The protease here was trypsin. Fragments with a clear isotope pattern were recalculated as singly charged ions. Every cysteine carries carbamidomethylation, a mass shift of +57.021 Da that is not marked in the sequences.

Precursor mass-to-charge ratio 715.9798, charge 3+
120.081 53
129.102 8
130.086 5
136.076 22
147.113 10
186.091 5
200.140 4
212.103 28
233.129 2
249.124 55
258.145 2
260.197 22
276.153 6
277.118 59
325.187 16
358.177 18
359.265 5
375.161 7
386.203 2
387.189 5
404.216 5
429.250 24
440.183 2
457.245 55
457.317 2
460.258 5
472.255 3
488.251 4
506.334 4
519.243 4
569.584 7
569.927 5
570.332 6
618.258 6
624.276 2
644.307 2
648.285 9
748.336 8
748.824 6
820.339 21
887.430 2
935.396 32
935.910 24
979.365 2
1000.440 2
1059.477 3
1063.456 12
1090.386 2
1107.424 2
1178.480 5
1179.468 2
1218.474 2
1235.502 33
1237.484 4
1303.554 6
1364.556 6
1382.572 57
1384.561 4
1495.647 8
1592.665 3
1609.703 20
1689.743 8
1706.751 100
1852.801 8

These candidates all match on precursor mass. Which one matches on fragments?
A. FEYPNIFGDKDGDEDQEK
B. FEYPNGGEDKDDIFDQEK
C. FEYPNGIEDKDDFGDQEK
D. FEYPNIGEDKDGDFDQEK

Option A: FEYPNIFGDKDGDEDQEK.

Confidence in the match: 0.99
Fragment matches: 120.081 F immonium; 129.102 y1-18; 130.086 y1-17; 136.076 Y immonium; 147.113 y1; 212.103 internal PN; 249.124 a2; 258.145 y2-18; 276.153 y2; 277.118 b2; 325.187 internal PNI; 386.203 y3-18; 387.189 y3-17; 404.216 y3; 440.183 b3; 472.255 internal PNIF; 488.251 internal YPNI; 519.243 y4; 618.258 y11(2+); 644.307 internal PNIFGD; 648.285 y5; 748.336 y13(2+); 820.339 y7; 935.396 y16(2+); 935.910 b16(2+); 1063.456 y9; 1178.480 y10; 1218.474 y11-17; 1235.502 y11; 1364.556 y12-18; 1382.572 y12; 1495.647 y13; 1592.665 y14-17; 1609.703 y14; 1689.743 y15-17; 1706.751 y15; 1852.801 b16-18